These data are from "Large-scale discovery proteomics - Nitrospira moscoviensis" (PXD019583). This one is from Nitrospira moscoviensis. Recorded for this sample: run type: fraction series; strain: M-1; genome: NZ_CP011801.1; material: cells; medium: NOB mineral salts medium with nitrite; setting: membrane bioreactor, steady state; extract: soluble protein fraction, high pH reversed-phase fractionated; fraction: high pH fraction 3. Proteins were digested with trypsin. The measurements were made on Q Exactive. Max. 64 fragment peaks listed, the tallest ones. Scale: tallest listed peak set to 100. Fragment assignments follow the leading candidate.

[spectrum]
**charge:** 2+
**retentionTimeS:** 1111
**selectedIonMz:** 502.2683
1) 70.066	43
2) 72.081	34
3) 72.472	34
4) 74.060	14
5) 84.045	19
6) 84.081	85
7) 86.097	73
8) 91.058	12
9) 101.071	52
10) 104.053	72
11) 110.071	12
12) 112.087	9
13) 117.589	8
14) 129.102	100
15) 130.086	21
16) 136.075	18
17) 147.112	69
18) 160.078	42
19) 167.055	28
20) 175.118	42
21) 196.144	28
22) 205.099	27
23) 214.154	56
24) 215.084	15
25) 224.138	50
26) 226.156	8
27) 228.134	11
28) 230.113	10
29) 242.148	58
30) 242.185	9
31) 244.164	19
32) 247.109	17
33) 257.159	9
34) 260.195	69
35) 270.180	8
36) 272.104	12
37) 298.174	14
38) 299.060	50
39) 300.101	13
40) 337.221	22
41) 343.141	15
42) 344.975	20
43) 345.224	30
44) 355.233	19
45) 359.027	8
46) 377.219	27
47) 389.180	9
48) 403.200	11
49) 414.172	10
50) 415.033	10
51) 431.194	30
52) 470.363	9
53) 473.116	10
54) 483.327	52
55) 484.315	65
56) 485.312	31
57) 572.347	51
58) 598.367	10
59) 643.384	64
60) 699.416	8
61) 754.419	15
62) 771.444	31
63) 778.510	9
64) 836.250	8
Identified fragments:
- 104.053: immonium M
- 643.384: y7
- 101.071: immonium Q
- 572.347: y6
- 175.118: y1
- 72.081: immonium V
- 771.444: y8
- 345.224: y3
- 205.099: a2
- 84.045: immonium Q-NH3
- 215.084: b2-H2O
- 343.141: b3-H2O
- 754.419: y8-NH3
- 74.060: immonium T
- 228.134: internal-AGV
- 112.087: immonium R-NH3
- 257.159: y2-NH3
- 270.180: internal-VAV
Proposed peptides:
1. MTQAAGVAVR [0.99]
PTMs: none | Elemental formula: C41H74N14O13S | Protein: asparagine synthase (glutamine-hydrolyzing) (NITMOv2_3390, A0A0K2GGN6) | Location: 492-501